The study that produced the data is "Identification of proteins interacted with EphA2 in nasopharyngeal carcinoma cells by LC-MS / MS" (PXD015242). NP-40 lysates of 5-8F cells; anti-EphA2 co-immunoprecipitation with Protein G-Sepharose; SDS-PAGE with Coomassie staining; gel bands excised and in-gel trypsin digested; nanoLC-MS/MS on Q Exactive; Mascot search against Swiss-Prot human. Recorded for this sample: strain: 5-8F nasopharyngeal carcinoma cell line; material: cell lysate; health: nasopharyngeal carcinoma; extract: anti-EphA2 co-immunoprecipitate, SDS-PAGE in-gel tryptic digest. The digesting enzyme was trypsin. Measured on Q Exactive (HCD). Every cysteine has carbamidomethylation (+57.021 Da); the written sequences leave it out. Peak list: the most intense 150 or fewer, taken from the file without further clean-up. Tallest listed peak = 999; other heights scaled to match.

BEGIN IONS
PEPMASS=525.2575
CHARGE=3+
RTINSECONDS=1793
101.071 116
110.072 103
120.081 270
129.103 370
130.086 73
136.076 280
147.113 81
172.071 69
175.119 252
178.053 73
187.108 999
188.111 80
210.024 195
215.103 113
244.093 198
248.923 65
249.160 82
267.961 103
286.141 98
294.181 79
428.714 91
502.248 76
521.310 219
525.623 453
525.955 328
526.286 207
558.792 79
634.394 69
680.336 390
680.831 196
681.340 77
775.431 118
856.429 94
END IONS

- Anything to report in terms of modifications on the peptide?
  No, there is none to report.

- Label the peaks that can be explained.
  [(101.071, "immonium Q"), (110.072, "immonium H"), (120.081, "immonium F"), (175.119, "y1"), (187.108, "a2"), (188.111, "a2 13C"), (215.103, "b2"), (244.093, "internal-AGD"), (286.141, "b3"), (428.714, "y6^2"), (502.248, "y7^2"), (558.792, "y8^2"), (680.336, "y11^2"), (680.831, "y11^2 13C"), (856.429, "y6")]

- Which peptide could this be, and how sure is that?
  DVAGDIFHQQCKR
Estimated confidence: 99%

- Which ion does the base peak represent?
  At m/z 187.108: a2, corresponding to the first 2 residues (DV), charge 1+, minus CO.